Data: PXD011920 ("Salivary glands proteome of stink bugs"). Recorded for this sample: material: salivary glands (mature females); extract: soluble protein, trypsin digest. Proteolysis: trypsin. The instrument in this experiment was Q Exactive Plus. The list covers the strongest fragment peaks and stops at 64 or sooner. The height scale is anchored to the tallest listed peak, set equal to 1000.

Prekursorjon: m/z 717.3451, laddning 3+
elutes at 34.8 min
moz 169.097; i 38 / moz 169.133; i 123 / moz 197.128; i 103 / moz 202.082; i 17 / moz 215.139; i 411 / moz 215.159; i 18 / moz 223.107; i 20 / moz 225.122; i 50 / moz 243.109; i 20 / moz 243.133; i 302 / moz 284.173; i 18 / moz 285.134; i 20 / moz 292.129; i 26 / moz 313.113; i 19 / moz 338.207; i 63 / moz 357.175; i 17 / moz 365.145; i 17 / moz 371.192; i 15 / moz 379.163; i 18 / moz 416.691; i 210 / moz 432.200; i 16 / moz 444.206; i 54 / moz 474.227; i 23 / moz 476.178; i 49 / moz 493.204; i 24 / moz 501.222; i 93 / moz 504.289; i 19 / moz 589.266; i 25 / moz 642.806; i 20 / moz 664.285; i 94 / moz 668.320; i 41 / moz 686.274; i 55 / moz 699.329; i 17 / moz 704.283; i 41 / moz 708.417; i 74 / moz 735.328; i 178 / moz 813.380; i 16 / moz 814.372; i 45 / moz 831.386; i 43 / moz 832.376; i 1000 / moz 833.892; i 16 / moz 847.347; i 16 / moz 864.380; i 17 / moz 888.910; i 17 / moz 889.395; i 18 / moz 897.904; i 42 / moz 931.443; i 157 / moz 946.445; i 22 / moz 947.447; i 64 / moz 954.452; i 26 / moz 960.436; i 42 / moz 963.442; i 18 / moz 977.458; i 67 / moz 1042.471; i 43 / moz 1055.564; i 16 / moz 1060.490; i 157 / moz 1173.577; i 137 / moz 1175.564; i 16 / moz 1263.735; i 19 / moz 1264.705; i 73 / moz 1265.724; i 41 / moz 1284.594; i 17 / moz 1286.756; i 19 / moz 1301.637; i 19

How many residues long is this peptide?
The peptide is 18 residues long.

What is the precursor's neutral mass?
Take the m/z, subtract 1.00728, multiply what remains by 3, and you get 2149.013 Da.

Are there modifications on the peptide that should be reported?
Yes. Mods: carbamidomethylation on C16.

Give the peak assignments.
- int PA, 169.097
- int VP-CO, 169.133
- int VP, 197.128
- int NS, 202.082
- a2, 215.139
- b2-H2O, 225.122
- b2, 243.133
- y2, 284.173
- int YQ, 292.129
- b3-H2O, 338.207
- int IEN, 357.175
- int NSY, 365.145
- int QLE, 371.192
- int SYQ, 379.163
- y7 2+, 416.691
- y3, 444.206
- int NSYQ, 493.204
- y4, 501.222
- y11-NH3 2+, 642.806
- y5, 664.285
- b6-H2O, 668.320
- int PAYGC[Carbamidomethyl]H, 686.274
- y6, 735.328
- b7-H2O, 831.386
- y7, 832.376
- y15-H2O 2+, 888.910
- y15-NH3 2+, 889.395
- y15 2+, 897.904
- y8, 931.443
- y16 2+, 954.452
- b8-NH3, 960.436
- b8, 977.458
- y9-H2O, 1042.471
- y9, 1060.490
- y10, 1173.577
- y11-NH3, 1284.594
- y11, 1301.637

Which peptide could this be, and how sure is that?
EIIENSYQLEVPAYGC[Carbamidomethyl]HK
Probability correct: 99%

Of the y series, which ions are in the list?
y2, y3, y4, y5, y6, y7, y8, y9, y10, y11, y15 and y16.

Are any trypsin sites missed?
No, none.

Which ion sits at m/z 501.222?
Assignment for m/z 501.222: y4, i.e. the last 4 residues (GCHK), charge 1+.

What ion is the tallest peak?
m/z 832.376 is labelled y7, which refers to the last 7 residues (PAYGCHK), charge 1+.